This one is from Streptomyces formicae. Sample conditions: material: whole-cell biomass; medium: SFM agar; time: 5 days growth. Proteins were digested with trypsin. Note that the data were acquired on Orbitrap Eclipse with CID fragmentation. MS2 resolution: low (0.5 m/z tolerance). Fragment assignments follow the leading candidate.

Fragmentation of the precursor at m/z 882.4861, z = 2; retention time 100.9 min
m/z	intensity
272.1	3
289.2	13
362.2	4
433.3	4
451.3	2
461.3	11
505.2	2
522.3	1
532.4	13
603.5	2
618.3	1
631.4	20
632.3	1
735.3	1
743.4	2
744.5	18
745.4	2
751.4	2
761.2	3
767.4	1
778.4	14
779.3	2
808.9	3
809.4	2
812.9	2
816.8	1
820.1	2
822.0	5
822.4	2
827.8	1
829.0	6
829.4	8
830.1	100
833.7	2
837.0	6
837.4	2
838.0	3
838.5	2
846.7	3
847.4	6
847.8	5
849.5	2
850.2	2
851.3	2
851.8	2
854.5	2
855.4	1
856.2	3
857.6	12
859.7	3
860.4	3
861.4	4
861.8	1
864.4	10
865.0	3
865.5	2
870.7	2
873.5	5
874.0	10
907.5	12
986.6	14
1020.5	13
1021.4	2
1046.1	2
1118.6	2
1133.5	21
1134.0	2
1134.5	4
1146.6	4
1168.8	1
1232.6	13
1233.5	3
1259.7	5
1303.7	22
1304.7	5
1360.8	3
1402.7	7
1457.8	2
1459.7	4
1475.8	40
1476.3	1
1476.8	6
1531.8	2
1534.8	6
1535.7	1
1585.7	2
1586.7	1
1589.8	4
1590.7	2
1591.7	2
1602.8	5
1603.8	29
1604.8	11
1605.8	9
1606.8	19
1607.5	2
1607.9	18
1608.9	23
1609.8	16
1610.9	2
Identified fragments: y2 (289.2); y4 (505.2); y6 (778.4); y7 (907.5); y8 (1020.5); y9 (1133.5); y10 (1232.6); y11 (1303.7); y12 (1402.7); b1 (362.2); b2 (461.3); b3 (532.4); b4 (631.4); b5 (744.5); b6 (857.6); b7 (986.6); b8 (1146.6); b9 (1259.7); b10 (1360.8); b11 (1475.8); b12 (1589.8); y2-NH3 (272.1); b11-H2O (1457.8); a2 (433.3); a4 (603.5); p-H2O 2+ (873.5); b4 isotope (632.3); b5 isotope (745.4); y6 isotope (779.3); y8 isotope (1021.4); y10 isotope (1233.5); y11 isotope (1304.7); b12 isotope (1590.7)
Leading candidate: (tmtpro)-GVAVLIEC(cam)LTDNR (0.99)
Formula: C69[13C]7H131N19[15N]2O24S
Calculated monoisotopic mass: 1762.9572 Da
Error: +0.2 ppm
Matched intensity: 43%
Cleavages seen: 12 of 12
Measured neutral mass: 1762.958 Da
Residues the ladder does not order: none